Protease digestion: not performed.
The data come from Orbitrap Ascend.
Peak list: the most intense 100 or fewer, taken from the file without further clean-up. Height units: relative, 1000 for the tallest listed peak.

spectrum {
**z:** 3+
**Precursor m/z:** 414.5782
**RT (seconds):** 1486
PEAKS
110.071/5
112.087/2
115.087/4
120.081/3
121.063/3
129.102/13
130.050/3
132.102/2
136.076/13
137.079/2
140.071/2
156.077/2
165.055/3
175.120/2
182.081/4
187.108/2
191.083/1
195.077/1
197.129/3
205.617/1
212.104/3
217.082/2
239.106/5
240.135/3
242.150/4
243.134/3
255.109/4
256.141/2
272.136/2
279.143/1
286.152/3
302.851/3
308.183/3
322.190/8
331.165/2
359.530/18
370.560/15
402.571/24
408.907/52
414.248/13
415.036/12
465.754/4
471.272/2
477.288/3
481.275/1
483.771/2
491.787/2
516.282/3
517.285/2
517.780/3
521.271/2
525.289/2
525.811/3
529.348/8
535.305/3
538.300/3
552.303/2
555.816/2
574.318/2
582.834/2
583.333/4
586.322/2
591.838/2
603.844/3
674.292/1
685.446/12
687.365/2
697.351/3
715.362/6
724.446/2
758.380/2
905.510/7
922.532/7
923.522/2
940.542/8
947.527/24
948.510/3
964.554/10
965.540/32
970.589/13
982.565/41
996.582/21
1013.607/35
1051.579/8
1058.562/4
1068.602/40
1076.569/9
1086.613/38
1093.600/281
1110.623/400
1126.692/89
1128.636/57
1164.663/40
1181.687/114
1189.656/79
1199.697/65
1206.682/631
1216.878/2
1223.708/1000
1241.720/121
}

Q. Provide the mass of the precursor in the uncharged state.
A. (m/z − 1.00728) × 3 = 1240.713 Da.

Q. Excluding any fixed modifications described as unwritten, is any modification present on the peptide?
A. No modifications to list.

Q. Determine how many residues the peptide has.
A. It has 9 residues.

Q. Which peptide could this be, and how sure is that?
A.
#1 DRRERLRQL (prob. 0.99)

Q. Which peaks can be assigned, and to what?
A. {"112.087": "imm R-NH3", "132.102": "y1", "205.617": "b3-H2O^2+", "242.150": "y2-H2O", "243.134": "y2-NH3", "255.109": "b2-NH3", "272.136": "b2", "279.143": "b4^2+", "477.288": "y7-NH3^2+", "491.787": "b7^2+", "529.348": "y4", "555.816": "b8^2+", "685.446": "y5", "964.554": "b7-H2O", "965.540": "b7-NH3", "970.589": "y7", "982.565": "b7", "1093.600": "b8-NH3", "1110.623": "b8", "1126.692": "y8", "1241.720": "prec"}

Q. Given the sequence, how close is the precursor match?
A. Theoretical m/z = 414.5777, thus error = +1.2 ppm.